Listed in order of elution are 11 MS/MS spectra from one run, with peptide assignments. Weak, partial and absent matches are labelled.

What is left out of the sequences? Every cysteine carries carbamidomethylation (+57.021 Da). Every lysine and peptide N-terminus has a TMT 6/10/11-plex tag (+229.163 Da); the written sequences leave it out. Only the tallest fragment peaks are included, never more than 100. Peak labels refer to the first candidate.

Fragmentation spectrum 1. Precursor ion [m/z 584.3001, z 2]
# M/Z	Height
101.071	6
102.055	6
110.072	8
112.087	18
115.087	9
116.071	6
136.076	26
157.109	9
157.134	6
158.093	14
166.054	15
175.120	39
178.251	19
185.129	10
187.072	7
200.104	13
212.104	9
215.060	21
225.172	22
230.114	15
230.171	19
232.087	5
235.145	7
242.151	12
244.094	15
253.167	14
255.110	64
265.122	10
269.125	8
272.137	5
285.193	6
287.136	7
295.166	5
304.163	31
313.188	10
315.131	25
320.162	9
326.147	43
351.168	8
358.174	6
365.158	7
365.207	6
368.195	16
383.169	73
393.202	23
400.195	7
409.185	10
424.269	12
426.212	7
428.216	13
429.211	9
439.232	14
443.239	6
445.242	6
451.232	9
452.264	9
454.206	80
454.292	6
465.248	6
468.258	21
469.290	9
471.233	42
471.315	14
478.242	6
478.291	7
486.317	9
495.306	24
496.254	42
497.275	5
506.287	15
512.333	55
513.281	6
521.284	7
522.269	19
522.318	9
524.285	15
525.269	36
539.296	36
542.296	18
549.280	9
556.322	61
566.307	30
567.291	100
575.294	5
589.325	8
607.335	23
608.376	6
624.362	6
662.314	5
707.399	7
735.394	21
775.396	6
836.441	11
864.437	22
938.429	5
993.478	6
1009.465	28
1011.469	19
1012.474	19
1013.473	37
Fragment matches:
175.12,y1
304.16,y2
662.31,y5
775.40,y6
393.20,b1
506.29,b2
607.34,b3
735.39,b4
864.44,b5
993.48,b6
157.11,y1-H2O
158.09,y1-NH3
287.14,y2-NH3
589.33,b3-H2O
365.21,a1
478.29,a2
707.40,a4
836.44,a5
575.29,p-H2O^2+
101.07,imm(Q)
102.06,imm(E)
112.09,imm(R-NH3)
230.17,intact tag
Best candidate: M[+31.9898]LTQEER
P(correct): 40%
Alternatives: anything else, probability 60%
Measured neutral mass: 1166.586 Da

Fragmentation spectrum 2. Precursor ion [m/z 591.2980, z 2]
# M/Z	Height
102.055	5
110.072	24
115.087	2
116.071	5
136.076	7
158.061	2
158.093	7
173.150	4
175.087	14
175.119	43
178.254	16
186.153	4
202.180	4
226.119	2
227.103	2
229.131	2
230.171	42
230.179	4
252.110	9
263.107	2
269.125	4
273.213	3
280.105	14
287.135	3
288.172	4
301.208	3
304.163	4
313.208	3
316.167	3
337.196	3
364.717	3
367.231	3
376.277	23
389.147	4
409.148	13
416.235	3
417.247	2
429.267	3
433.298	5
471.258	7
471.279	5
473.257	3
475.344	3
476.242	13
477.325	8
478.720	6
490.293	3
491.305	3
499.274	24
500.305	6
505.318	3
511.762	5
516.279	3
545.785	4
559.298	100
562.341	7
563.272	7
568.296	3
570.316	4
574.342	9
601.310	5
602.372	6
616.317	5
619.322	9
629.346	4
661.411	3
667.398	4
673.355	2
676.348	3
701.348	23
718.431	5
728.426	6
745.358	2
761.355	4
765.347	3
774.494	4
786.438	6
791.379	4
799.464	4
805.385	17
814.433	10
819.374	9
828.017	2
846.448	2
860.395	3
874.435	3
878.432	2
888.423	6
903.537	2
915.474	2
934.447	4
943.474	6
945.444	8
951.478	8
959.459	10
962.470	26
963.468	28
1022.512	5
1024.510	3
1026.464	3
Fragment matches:
175.12,y1
304.16,y2
417.25,y3
619.32,y4
805.39,y6
563.27,b3
765.35,b4
878.43,b5
158.09,y1-NH3
287.14,y2-NH3
601.31,y4-H2O
499.27,b3-CH4SO
701.35,b4-CH4SO
814.43,b5-CH4SO
943.47,b6-CH4SO
559.30,p-CH4SO^2+
102.06,imm(E)
230.17,intact tag
Best candidate: M[+15.9949]GEW[+15.9949]IER
P(correct): 40%
Alternatives: anything else, probability 60%
Measured neutral mass: 1180.581 Da

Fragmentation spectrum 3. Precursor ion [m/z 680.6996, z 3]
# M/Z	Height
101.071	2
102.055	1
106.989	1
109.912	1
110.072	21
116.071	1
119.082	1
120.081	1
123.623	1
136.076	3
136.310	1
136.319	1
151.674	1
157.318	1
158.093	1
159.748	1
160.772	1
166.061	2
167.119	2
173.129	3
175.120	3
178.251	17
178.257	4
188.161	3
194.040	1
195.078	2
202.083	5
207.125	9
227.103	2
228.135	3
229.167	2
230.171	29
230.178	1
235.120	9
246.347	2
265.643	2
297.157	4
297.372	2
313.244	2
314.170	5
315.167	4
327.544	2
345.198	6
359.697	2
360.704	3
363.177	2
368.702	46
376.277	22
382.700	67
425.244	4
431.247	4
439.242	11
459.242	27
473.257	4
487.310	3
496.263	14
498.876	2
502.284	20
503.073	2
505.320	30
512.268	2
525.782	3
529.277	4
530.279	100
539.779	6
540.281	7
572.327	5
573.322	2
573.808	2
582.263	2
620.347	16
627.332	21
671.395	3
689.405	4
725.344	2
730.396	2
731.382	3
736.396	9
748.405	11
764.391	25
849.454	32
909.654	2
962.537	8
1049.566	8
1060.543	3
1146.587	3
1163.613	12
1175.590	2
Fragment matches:
376.28,y1
505.32,y2
620.35,y3
748.41,y4
849.45,y5
962.54,y6
1049.57,y7
1163.61,y8
345.20,b1
459.24,b2
530.28,b3
627.33,b4
764.39,b5
382.70,b5^2+
439.24,b6^2+
496.26,b7^2+
539.78,b8^2+
487.31,y2-H2O
730.40,y4-H2O
731.38,y4-NH3
473.26,y6-NH3^2+
1146.59,y8-NH3
512.27,b3-H2O
1060.54,b8-H2O
431.25,a2
502.28,a3
736.40,a5
202.08,int NS
207.13,int PH-CO
228.14,int IN
235.12,int PH
297.16,int INS-H2O
315.17,int INS
101.07,imm(Q)
102.06,imm(E)
110.07,imm(H)
230.17,intact tag
540.28,b8^2+ isotope
Best candidate: DNAPHINSITQDEK
P(correct): 99%
Elemental formula: C81[13C]8H144N22[15N]2O30
Matched intensity: 77%
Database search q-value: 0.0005
Species: Desulfitobacterium hafniense
Measured neutral mass: 2039.077 Da
Peptide ends: one end was not made by the enzyme

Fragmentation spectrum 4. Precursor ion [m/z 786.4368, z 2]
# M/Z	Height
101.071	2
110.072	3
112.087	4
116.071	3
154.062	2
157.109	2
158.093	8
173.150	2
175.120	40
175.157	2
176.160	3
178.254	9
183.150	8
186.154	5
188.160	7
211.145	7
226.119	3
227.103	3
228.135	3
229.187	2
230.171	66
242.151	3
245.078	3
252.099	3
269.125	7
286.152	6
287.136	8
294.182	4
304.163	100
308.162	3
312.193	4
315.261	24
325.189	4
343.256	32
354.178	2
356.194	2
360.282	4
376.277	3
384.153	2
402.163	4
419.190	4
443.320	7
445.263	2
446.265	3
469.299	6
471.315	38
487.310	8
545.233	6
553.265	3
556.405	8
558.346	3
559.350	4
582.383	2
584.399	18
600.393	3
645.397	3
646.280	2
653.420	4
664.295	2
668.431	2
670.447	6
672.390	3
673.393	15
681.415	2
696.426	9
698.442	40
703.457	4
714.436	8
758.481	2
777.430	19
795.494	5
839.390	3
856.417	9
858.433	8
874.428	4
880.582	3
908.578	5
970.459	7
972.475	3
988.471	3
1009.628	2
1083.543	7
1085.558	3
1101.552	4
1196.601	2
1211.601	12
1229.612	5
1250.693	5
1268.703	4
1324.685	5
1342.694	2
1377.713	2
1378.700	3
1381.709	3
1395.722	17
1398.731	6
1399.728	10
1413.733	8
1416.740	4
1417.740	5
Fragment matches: nothing assigned
Best candidate: unidentified
Measured neutral mass: 1570.859 Da

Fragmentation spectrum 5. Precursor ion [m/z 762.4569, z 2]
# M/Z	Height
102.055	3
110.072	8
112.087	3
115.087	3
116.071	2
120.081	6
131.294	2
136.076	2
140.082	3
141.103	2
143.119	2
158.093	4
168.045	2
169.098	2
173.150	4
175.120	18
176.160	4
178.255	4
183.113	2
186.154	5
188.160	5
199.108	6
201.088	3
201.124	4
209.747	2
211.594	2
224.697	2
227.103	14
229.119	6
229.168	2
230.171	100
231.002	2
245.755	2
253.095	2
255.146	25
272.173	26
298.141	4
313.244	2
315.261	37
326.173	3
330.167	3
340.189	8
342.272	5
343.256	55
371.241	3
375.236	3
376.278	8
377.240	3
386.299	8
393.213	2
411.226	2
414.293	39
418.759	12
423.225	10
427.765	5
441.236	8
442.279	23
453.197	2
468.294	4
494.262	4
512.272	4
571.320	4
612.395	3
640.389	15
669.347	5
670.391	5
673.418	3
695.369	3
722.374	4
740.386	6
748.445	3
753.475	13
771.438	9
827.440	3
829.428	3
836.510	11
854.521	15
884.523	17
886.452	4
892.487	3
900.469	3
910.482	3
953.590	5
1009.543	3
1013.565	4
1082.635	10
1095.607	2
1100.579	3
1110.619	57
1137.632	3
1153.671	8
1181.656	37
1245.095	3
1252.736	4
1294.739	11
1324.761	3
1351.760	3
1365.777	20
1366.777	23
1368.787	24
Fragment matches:
175.12,y1
272.17,y2
371.24,y3
442.28,y4
571.32,y5
670.39,y6
771.44,y7
884.52,y8
1013.57,y9
1110.62,y10
1181.66,y11
343.26,b1
414.29,b2
640.39,b4
753.48,b5
854.52,b6
953.59,b7
1082.64,b8
1153.67,b9
1252.74,b10
158.09,y1-NH3
255.15,y2-NH3
836.51,b6-H2O
315.26,a1
386.30,a2
612.40,a4
141.10,int AP-CO
169.10,int AP
183.11,int TV-H2O
199.11,int PE-CO
201.09,int EA
201.12,int TV
227.10,int PE
229.12,int VE
298.14,int APE
330.17,int TVE
340.19,int PEL
411.23,int APEL
441.24,int PELT
669.35,int PELTVE
102.06,imm(E)
112.09,imm(R-NH3)
230.17,intact tag
Best candidate: LAPELTVEAVPR
P(correct): 99%
Elemental formula: C66[13C]4H119N16[15N]O20
Matched intensity: 70%
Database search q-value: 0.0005
Species: Desulfitobacterium hafniense
Measured neutral mass: 1522.899 Da
Peptide ends: one end was not made by the enzyme

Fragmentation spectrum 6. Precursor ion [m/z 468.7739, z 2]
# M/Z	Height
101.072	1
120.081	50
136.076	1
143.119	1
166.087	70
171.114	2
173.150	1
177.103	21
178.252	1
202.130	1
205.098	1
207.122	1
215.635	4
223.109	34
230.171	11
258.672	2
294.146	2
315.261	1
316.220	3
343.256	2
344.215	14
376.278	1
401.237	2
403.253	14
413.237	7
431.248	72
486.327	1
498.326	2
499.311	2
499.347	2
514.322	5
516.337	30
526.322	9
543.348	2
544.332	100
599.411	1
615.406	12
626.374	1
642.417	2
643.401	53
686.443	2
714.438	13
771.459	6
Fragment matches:
166.09,y1
223.11,y2
294.15,y3
344.22,b1
431.25,b2
544.33,b3
643.40,b4
714.44,b5
771.46,b6
205.10,y2-H2O
413.24,b2-H2O
526.32,b3-H2O
626.37,b4-NH3
316.22,a1
403.25,a2
516.34,a3
615.41,a4
686.44,a5
143.12,int VA-CO
171.11,int VA
120.08,imm(F)
230.17,intact tag
Best candidate: NSLVAGF
P(correct): 99%
Elemental formula: C40[13C]4H70N9[15N]O12
Matched intensity: 90%
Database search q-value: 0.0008
Species: Desulfitobacterium hafniense
Measured neutral mass: 935.533 Da
Peptide ends: one end was not made by the enzyme

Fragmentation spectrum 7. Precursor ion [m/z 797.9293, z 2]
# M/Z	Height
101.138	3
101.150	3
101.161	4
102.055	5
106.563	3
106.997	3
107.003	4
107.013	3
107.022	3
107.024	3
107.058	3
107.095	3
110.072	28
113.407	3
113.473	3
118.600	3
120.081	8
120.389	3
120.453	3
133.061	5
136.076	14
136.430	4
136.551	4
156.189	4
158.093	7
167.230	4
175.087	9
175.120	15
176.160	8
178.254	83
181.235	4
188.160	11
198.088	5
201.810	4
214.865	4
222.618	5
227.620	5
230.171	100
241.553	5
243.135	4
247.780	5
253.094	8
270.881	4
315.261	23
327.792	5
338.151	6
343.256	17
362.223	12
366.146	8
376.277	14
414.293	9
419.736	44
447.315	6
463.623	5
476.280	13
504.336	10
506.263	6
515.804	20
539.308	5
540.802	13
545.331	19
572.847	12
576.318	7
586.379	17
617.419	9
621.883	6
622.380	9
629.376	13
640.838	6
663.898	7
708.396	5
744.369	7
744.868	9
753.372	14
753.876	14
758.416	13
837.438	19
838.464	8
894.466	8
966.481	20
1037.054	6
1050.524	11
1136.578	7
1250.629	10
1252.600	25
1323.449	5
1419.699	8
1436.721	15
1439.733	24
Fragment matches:
175.12,y1
629.38,y6
758.42,y7
1050.52,y9
1252.60,y10
343.26,b1
545.33,b2
708.40,b3
837.44,b4
966.48,b5
1136.58,b7
1250.63,b8
158.09,y1-NH3
315.26,a1
102.06,imm(E)
136.08,imm(Y)
230.17,intact tag
Best candidate: IW[+15.9949]YEELGNLGR
P(correct): 90%
Elemental formula: C70[13C]4H112N17[15N]O21
Matched intensity: 34%
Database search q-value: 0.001
Species: Desulfitobacterium hafniense
Measured neutral mass: 1593.844 Da

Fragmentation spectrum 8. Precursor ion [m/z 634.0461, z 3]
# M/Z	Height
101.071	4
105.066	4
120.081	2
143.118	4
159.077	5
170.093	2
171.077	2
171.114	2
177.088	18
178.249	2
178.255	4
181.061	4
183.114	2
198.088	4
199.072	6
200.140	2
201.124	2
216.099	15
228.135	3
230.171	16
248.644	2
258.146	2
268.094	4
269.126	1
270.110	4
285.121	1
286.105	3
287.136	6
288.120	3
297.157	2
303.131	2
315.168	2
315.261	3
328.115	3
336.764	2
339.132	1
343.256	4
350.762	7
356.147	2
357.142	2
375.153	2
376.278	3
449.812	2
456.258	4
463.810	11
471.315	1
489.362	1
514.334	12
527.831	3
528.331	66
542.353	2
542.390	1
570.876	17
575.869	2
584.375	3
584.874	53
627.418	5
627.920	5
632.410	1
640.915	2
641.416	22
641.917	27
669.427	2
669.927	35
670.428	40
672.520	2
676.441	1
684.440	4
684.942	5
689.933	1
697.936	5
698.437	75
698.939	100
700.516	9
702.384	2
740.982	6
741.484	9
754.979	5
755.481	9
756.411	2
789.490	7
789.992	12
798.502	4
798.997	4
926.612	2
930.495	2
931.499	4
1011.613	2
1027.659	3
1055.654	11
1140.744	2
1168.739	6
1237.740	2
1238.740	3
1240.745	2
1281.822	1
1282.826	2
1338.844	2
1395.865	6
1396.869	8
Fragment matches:
177.09,y2
343.26,b1
700.52,b2
350.76,b2^2+
926.61,b4
463.81,b4^2+
1055.65,b5
528.33,b5^2+
1168.74,b6
584.87,b6^2+
1281.82,b7
641.42,b7^2+
1338.84,b8
669.93,b8^2+
1395.87,b9
698.44,b9^2+
754.98,b10^2+
798.50,b11^2+
159.08,y2-H2O
287.14,y3-H2O
288.12,y3-NH3
375.15,y4-NH3
575.87,b6-H2O^2+
632.41,b7-H2O^2+
789.49,b11-H2O^2+
315.26,a1
672.52,a2
1027.66,a5
1140.74,a6
143.12,int LG-CO
171.11,int LG
183.11,int IS-H2O
198.09,int SQ-H2O
201.12,int IS
216.10,int SQ
228.14,int LGG
258.15,int GIS
285.12,int SQS-H2O
303.13,int SQS
315.17,int GGIS
356.15,int PEE
101.07,imm(Q)
230.17,intact tag
641.92,b7^2+ isotope
670.43,b8^2+ isotope
698.94,b9^2+ isotope
755.48,b10^2+ isotope
789.99,b11-H2O^2+ isotope
799.00,b11^2+ isotope
1282.83,b7 isotope
1396.87,b9 isotope
Best candidate: LKPEEILGGISQSA
P(correct): 99%
Elemental formula: C79[13C]8H148N18[15N]2O26
Matched intensity: 79%
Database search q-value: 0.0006
Species: Desulfitobacterium hafniense
Measured neutral mass: 1899.116 Da
Peptide ends: one end was not made by the enzyme

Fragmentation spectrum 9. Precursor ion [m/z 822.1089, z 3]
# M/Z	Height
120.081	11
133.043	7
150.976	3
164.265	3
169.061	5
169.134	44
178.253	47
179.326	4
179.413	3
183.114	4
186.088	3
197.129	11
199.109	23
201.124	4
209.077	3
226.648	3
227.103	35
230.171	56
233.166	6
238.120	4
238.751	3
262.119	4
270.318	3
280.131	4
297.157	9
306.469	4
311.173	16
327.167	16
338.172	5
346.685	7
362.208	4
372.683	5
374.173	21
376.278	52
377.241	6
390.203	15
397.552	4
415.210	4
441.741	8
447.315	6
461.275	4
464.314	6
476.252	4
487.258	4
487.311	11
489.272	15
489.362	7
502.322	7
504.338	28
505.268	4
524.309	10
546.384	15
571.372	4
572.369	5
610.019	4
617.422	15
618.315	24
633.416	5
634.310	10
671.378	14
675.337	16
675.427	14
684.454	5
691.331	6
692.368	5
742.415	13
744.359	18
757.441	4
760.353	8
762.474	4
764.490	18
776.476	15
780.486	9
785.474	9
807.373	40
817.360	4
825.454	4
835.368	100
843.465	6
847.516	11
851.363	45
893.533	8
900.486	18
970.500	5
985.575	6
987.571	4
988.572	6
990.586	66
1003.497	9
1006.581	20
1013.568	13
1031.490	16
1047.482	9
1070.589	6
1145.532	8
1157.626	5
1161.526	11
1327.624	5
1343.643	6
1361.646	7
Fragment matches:
376.28,y1
504.34,y2
617.42,y3
764.49,y4
893.53,y5
990.59,y6
390.20,b1
489.27,b2
618.32,b3
675.34,b4
835.37,b5
1047.48,b7
1161.53,b8
1361.65,b10
487.31,y2-NH3
817.36,b5-H2O
1343.64,b10-H2O
362.21,a1
461.28,a2
807.37,a5
327.17,int P[+15.9949]VN
374.17,int PEF
487.26,int IPEF
120.08,imm(F)
133.04,imm(C(cam))
230.17,intact tag
Best candidate: CVEGCP[+15.9949]VNISIPEFIQK
P(correct): 40%
Alternatives: CVEGCPVNISIP[+15.9949]EFIQK, probability 25%; anything else, probability 35%
Measured neutral mass: 2463.305 Da

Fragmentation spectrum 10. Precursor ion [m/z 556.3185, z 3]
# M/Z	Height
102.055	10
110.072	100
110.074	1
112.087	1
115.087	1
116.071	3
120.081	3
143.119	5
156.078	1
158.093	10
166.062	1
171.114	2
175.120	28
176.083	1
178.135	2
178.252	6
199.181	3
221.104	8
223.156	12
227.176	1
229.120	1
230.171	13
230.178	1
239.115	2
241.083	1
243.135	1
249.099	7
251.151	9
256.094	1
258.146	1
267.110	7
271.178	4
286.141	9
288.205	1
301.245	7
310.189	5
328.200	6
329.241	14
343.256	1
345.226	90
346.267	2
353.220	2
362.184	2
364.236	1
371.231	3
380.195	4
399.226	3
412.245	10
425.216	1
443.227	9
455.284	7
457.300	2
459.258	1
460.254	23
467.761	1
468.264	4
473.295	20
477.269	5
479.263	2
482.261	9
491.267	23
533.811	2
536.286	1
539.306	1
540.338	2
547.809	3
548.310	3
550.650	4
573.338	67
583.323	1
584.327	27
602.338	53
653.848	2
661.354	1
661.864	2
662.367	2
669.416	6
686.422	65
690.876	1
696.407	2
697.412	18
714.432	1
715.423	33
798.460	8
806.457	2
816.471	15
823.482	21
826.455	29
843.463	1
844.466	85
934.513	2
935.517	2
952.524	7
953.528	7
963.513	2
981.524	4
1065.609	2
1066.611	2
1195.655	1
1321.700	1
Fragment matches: nothing assigned
Best candidate: unidentified
Measured neutral mass: 1665.934 Da

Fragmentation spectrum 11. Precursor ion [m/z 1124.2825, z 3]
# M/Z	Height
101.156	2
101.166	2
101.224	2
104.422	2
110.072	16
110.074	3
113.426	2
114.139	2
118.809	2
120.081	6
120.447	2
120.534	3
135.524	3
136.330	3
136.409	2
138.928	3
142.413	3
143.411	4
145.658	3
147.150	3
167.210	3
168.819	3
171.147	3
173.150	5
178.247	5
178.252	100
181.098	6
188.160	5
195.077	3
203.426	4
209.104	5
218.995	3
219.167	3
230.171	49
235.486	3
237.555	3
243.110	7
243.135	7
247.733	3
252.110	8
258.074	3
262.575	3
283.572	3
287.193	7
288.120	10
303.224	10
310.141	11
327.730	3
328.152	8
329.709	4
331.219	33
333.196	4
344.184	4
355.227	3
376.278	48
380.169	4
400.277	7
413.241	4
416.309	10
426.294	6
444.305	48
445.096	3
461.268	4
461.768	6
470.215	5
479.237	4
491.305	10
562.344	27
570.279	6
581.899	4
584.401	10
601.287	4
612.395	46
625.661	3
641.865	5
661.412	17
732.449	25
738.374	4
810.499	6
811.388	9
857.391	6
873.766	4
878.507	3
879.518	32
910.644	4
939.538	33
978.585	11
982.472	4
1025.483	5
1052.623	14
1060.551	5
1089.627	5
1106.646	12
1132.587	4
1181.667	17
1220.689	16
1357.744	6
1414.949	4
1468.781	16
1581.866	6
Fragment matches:
376.28,y1
491.31,y2
562.34,y3
661.41,y4
732.45,y5
879.52,y6
978.59,y7
1106.65,y8
1220.69,y9
1357.74,y10
331.22,b1
444.31,b2
612.40,b4
810.50,b6
939.54,b7
1052.62,b8
1181.67,b9
1468.78,b12
1581.87,b13
1132.59,b20^2+
1089.63,y8-NH3
426.29,b2-H2O
303.22,a1
416.31,a2
584.40,a4
209.10,int AH
243.11,int NQ
243.14,int EI
252.11,int HN
288.12,int ETG
310.14,int PTE-H2O
328.15,int PTE
344.18,int TEI
380.17,int HNQ
470.22,int FAHN
479.24,int HNQV
570.28,int PTEIE
110.07,imm(H)
120.08,imm(F)
230.17,intact tag
Best candidate: TLPAPTEIETGEIVGGFAHNQVFAVADK at M+1
P(correct): 99%
Elemental formula: C147[13C]8H243N35[15N]2O46
Matched intensity: 66%
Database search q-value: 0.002
Species: Desulfitobacterium hafniense
Measured neutral mass: 3369.826 Da (M+1 peak)

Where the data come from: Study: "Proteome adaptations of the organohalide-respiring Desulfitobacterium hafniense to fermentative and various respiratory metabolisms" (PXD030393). Species of origin: Desulfitobacterium hafniense DCB-2. Cell pellets sonicated, SDS-solubilised, FASP digestion with Lys-C/trypsin, TMT10plex labelling, pooled, OFF-Gel fractionation into 12 fractions; nano RP C18 LC on Orbitrap Fusion Lumos, top-speed DDA with HCD. Sample conditions: strain: DCB-2; material: cells; extract: OFF-Gel peptide fraction; fraction: 02. The proteins underwent trypsin digestion. How were the spectra acquired? On Orbitrap Fusion Lumos, using HCD.